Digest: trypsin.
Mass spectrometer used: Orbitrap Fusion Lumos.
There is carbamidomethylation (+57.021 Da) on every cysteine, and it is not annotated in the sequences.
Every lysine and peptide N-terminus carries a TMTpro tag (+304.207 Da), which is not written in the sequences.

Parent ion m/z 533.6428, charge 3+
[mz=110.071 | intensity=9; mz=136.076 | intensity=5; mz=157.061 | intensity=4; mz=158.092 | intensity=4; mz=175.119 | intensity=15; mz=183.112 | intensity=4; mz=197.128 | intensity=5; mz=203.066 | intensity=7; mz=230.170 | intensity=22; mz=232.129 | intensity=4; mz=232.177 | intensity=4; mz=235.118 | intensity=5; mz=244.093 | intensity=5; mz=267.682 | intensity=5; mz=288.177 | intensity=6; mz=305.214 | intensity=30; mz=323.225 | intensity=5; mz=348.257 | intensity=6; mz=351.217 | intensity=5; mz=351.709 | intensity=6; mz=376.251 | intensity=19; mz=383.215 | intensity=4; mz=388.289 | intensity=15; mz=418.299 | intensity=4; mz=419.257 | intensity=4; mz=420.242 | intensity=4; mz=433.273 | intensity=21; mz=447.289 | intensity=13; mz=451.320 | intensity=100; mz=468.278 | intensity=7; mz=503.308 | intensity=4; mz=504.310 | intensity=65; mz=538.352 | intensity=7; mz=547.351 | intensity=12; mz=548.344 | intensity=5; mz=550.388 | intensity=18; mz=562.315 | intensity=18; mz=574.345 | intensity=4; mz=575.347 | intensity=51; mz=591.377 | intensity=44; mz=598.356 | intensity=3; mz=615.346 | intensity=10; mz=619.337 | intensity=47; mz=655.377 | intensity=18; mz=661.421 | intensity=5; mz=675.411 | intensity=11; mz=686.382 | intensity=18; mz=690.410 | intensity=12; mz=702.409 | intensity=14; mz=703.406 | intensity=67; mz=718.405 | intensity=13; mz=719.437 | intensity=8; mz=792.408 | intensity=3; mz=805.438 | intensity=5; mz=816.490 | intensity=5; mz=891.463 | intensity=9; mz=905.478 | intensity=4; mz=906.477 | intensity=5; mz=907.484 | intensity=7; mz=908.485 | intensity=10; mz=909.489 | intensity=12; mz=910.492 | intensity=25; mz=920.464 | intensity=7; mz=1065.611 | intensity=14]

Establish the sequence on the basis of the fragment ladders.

From precursor m/z 533.6428 and charge 3+, the neutral mass comes to 1597.907 Da.

y ions in order from the C-terminus, measured from water plus a proton (19.018):
y1 451.320: +432.302 = K(+304.21)
y2 598.356: +147.036 = M(+15.99)
y3 655.377: +57.021 = G
Delta (MH+ - last y): 943.54 = residues not identified by this step

For the b series, read from the N-terminus and start from a proton (1.007):
b1 376.251: +375.244 = A with the terminal +304.21
b2 447.289: +71.038 = A
b3 504.310: +57.021 = G
b4 575.347: +71.037 = A
b5 703.406: +128.059 = Q
b6 816.490: +113.084 = L/I

Across the two ladders, b 816.490 to the complement of y 655.377: 128.05 = Q

Matched peptide: AAGAQIQGM[Oxidation]K. Calculated mass: 1597.911 Da. These steps cannot tell L from I.

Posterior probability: 0.99
Assigned peaks: {"305.21": "whole tag", "348.26": "a(1)", "376.25": "b(1)", "447.29": "b(2)", "451.32": "y(1)", "504.31": "b(3)", "547.35": "a(4)", "575.35": "b(4)", "591.38": "y(3)-64", "598.36": "y(2)", "655.38": "y(3)", "675.41": "a(5)", "686.38": "b(5)-17", "703.41": "b(5)", "719.44": "y(4)-64", "816.49": "b(6)"}